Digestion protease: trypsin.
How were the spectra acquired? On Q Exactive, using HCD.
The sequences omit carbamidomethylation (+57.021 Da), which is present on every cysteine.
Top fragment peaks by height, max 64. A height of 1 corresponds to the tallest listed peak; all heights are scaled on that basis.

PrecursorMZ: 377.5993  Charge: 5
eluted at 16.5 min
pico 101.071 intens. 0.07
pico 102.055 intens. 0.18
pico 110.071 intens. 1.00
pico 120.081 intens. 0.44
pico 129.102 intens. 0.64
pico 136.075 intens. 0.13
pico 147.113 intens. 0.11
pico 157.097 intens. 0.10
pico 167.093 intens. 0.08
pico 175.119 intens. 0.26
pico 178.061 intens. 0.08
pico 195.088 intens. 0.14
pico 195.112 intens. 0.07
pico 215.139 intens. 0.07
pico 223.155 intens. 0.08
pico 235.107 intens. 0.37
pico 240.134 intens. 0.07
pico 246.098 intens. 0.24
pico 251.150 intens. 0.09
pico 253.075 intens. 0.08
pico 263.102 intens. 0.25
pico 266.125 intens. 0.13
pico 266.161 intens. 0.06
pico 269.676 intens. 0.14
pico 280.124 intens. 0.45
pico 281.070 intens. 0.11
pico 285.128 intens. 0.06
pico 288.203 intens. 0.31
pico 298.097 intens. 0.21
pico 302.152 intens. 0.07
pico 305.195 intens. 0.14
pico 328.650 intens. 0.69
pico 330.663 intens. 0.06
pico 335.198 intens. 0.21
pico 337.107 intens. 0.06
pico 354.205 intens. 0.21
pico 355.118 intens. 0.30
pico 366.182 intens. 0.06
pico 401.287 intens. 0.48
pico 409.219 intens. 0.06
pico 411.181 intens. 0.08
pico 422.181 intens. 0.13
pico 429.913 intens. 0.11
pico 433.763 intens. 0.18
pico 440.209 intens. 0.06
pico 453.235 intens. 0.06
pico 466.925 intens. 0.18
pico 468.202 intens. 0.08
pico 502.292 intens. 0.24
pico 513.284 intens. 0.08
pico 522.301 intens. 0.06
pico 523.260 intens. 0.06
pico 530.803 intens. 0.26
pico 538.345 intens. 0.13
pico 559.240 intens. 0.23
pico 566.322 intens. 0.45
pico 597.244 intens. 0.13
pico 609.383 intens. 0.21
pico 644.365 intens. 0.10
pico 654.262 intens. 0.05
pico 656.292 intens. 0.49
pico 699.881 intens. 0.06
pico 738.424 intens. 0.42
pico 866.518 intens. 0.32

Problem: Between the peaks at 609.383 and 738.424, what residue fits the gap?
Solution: The two peaks differ by 129.041; this matches glutamate (E), residue mass 129.043.

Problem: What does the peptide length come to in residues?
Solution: Number of residues: 17.

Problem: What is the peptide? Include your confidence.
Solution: GCHLEGVAGHKEAHILR
Chance of being right: 99%
Alternatives: none

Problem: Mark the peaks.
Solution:
E immonium 102.06
H immonium 110.07
int(GV-CO) 129.10
int(GV) 157.10
int(GH-CO) 167.09
y1 175.12
b3^2+ 178.06
int(GH) 195.09
int(HL-CO) 223.16
int(HL) 251.15
int(AGH) 266.13
int(HK) 266.16
y4^2+ 269.68
y2 288.20
int(CH) 298.10
y5^2+ 305.20
y8^3+ 335.20
b3-H2O 337.11
y9^3+ 354.21
b3 355.12
y3 401.29
int(CHL) 411.18
y12^3+ 429.91
y7^2+ 433.76
a4 440.21
b4 468.20
y8^2+ 502.29
y9^2+ 530.80
y4 538.35
y10^2+ 566.32
b5 597.24
y5 609.38
y12^2+ 644.37
b6 654.26
y13-H2O^2+ 699.88
y6 738.42
y7 866.52